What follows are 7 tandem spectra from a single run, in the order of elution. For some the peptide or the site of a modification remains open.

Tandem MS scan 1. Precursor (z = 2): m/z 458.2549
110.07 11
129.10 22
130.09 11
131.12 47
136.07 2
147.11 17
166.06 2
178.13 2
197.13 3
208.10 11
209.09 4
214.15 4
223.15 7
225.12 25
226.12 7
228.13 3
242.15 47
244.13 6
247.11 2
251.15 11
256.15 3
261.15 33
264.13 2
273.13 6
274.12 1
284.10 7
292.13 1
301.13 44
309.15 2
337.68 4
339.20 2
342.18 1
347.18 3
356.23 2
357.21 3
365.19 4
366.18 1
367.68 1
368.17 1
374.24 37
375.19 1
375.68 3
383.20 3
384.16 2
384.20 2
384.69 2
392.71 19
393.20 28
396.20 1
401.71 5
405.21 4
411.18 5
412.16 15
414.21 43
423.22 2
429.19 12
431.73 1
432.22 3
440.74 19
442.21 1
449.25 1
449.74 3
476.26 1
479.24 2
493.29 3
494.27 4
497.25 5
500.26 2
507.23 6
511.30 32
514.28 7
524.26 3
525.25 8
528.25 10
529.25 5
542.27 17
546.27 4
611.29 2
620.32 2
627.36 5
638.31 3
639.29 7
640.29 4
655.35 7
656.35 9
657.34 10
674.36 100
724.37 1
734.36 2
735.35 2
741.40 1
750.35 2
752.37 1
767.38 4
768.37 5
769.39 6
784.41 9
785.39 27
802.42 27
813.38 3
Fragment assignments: y1 +K = 147.11, y2 +N = 261.15, y3 +I = 374.24, y4 +H = 511.30, y4^2+ = 256.15, y5 +Y = 674.36, y5^2+ = 337.68, y6 +Q = 802.42, y6^2+ = 401.71, b2 +LQ = 242.15, b3 +Y = 405.21, b4 +H = 542.27, b5 +I = 655.35, b6 +N = 769.39, y1-H2O = 129.10, y1-NH3 = 130.09, y2-NH3 = 244.13, y3-H2O = 356.23, y3-NH3 = 357.21, y4-H2O = 493.29, y4-NH3 = 494.27, y5-NH3 = 657.34, y6-NH3 = 785.39, y6-NH3^2+ = 393.20, b2-NH3 = 225.12, b4-H2O = 524.26, b4-NH3 = 525.25, b6-NH3 = 752.37, a2 = 214.15, a4 = 514.28, a5 = 627.36, a6 = 741.40, prec-H2O^2+ = 449.25, prec-NH3^2+ = 449.74, int. HI-CO = 223.15, int. IN = 228.13, int. HI = 251.15, int. QY-CO = 264.13, int. YH-CO = 273.13, int. QY = 292.13, int. YH = 301.13, int. HIN = 365.19, int. YHI = 414.21, int. QYH = 429.19, int. YHIN = 528.25, immonium H = 110.07, immonium Y = 136.07
Assignment: LQYHINK (prob. 99%)
Matched intensity: 72%

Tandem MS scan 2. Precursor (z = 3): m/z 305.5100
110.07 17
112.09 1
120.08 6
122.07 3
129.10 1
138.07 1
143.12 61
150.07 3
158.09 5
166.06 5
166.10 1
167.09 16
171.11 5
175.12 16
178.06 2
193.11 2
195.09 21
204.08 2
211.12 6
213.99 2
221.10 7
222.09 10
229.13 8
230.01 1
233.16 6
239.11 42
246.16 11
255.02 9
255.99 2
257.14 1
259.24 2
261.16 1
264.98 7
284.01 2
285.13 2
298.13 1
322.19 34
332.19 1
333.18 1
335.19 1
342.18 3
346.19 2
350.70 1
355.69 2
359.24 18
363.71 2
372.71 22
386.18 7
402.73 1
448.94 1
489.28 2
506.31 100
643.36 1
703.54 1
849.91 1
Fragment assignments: y1 +R = 175.12, y2 +A = 246.16, y3 +I = 359.24, y4 +F = 506.31, y5 +H = 643.36, y5^2+ = 322.19, y6^2+ +T = 372.71, b2 +GI = 171.11, b6^2+ = 335.19, y1-NH3 = 158.09, y2-NH3 = 229.13, y4-NH3 = 489.28, y6-H2O^2+ = 363.71, a2 = 143.12, int. TH-CO = 211.12, int. TH-H2O = 221.10, int. FI-CO = 233.16, int. TH = 239.11, int. HF-CO = 257.14, int. FI = 261.16, int. HF = 285.13, int. FIA = 332.19, int. THF = 386.18, immonium H = 110.07, immonium R-NH3 = 112.09, immonium F = 120.08
Assignment: GITHFIAR (prob. 99%)
Matched intensity: 78%
Taxon: Homo sapiens

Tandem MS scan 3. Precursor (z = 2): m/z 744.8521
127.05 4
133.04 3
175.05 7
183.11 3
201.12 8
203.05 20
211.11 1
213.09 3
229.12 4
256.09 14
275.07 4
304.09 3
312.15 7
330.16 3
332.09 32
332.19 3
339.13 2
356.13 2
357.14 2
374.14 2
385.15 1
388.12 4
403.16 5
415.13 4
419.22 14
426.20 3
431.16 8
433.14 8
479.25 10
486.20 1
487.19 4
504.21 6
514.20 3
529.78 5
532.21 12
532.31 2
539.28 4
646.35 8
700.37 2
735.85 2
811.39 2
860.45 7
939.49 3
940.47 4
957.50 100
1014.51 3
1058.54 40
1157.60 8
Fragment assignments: y3 +GQK = 332.19, y4 +S = 419.22, y5 +I = 532.31, y6 +N = 646.35, y8 +DV = 860.45, y9 +P = 957.50, y9^2+ = 479.25, y10 +T = 1058.54, y10^2+ = 529.78, y11 +V = 1157.60, b1 +[+42.0106]-C[+57.0215] = 203.05, b2 +E = 332.09, b3 +V = 431.16, b4 +T = 532.21, y9-H2O = 939.49, y9-NH3 = 940.47, b4-H2O = 514.20, a1 = 175.05, a2 = 304.09, a3 = 403.16, a4 = 504.21, prec-H2O^2+ = 735.85, int. VT-H2O = 183.11, int. VT = 201.12, int. EV-H2O = 211.11, int. PD = 213.09, int. EV = 229.12, int. PDV = 312.15, int. EVT = 330.16, int. PDVN = 426.20, int. PDVNI = 539.28, immonium C(cam) = 133.04
Assignment: [+42.0106]-C[+57.0215]EVTPDVNISGQK (prob. 99%)
Matched intensity: 85%
Taxon: Homo sapiens

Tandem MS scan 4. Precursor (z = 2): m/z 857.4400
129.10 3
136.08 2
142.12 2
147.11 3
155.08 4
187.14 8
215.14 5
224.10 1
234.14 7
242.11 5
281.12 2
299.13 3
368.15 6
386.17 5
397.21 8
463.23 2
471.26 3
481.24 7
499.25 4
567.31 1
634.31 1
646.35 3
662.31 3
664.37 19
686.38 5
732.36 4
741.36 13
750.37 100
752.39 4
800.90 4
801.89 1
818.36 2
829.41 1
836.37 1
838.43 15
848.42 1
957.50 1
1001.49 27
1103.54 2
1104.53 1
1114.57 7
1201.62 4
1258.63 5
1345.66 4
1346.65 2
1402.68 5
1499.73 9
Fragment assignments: y1 +K = 147.11, y2 +S = 234.14, y3 +Y = 397.21, y5 +GL = 567.31, y6 +P = 664.37, y8 +SS = 838.43, y9 +Y = 1001.49, y10 +I = 1114.57, y11 +S = 1201.62, y12 +G = 1258.63, y13 +S = 1345.66, y14 +G = 1402.68, y15 +P = 1499.73, y15^2+ = 750.37, y16^2+ +T = 800.90, b2 +IT = 215.14, y1-H2O = 129.10, y6-H2O = 646.35, y15-H2O^2+ = 741.36, a2 = 187.14, prec-H2O^2+ = 848.42, int. PG = 155.08, int. PGS-H2O = 224.10, int. PGS = 242.11, int. PGSG = 299.13, int. PGSGS = 386.17, int. PGSGSI = 499.25, immonium Y = 136.08
Assignment: ITPGSGSIYSSPGLYSK (prob. 99%)
Matched intensity: 85%
Taxon: Homo sapiens

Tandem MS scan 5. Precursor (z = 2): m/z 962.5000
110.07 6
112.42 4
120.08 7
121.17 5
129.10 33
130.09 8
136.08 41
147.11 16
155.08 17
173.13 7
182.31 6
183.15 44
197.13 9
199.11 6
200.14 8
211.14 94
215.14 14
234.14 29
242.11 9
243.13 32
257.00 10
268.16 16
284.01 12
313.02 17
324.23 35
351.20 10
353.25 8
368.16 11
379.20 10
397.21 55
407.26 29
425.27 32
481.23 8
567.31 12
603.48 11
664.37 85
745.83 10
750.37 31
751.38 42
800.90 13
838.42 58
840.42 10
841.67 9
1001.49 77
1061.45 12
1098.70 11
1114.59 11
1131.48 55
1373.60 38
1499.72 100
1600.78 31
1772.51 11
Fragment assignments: y1 +K = 147.11, y2 +S = 234.14, y3 +Y = 397.21, y5 +GL = 567.31, y6 +P = 664.37, y8 +SS = 838.42, y9 +Y = 1001.49, y10 +I = 1114.59, y15 = 1499.72, y15^2+ = 750.37, y16 +T = 1600.78, y16^2+ = 800.90, b2 +PL = 211.14, b3 +I = 324.23, b4 +T = 425.27, y1-H2O = 129.10, y1-NH3 = 130.09, y3-H2O = 379.20, b4-H2O = 407.26, a2 = 183.15, int. PG = 155.08, int. IT-H2O = 197.13, int. TP = 199.11, int. IT = 215.14, int. PGS = 242.11, int. PGL = 268.16, immonium Y = 136.08
Assignment: PLITPGSGSIYSSPGLYSK (prob. 90%)
Matched intensity: 72%
Taxon: Homo sapiens

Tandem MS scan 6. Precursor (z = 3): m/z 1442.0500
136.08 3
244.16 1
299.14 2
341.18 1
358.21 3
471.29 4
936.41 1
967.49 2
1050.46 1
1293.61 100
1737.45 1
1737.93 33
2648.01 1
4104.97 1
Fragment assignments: y2 +PK = 244.16, y3 +N = 358.21, y4 +L = 471.29, y8 = 967.49, y10 +YY = 1293.61, y3-NH3 = 341.18, immonium Y = 136.08
Assignment: AGWLDSSRSLMEQGIQEDEQLLLRFKYYSFFDLNPK (prob. 60%)

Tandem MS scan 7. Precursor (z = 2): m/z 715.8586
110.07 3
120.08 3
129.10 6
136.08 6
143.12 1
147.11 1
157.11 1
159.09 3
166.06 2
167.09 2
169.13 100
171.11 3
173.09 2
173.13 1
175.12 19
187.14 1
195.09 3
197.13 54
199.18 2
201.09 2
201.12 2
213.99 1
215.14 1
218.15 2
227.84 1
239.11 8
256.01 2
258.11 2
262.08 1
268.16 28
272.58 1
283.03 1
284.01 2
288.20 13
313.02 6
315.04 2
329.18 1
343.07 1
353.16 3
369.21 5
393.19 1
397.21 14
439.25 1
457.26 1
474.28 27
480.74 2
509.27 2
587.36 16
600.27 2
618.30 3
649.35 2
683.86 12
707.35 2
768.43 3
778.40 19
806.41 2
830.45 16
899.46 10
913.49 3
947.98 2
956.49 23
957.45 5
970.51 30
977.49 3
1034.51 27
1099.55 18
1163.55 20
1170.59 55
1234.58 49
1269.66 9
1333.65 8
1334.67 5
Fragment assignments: y1 +R = 175.12, y2 +L = 288.20, y3 +W = 474.28, y4 +I = 587.36, y6 +NE = 830.45, y7 +M[+15.9949] = 977.49, y8 +G = 1034.51, y9 +E = 1163.55, y10 +A = 1234.58, y11 +V = 1333.65, b2 +PV = 197.13, b3 +A = 268.16, b4 +E = 397.21, y1-H2O = 157.11, y3-NH3 = 457.26, y7-CH4SO = 913.49, y8-CH4SO = 970.51, y9-CH4SO = 1099.55, y10-CH4SO = 1170.59, y11-CH4SO = 1269.66, a2 = 169.13, a4 = 369.21, prec-CH4SO^2+ = 683.86, prec-NH3^2+ = 707.35, int. VA-CO = 143.12, int. VA = 171.11, int. AE-CO = 173.09, int. AE = 201.09, int. AEG = 258.11, immonium W = 159.09
Assignment: PVAEGM[+15.9949]NEIWLR (prob. 99%)
Matched intensity: 78%
Taxon: Homo sapiens

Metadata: The sample comes from Homo sapiens. Dissociation method: HCD.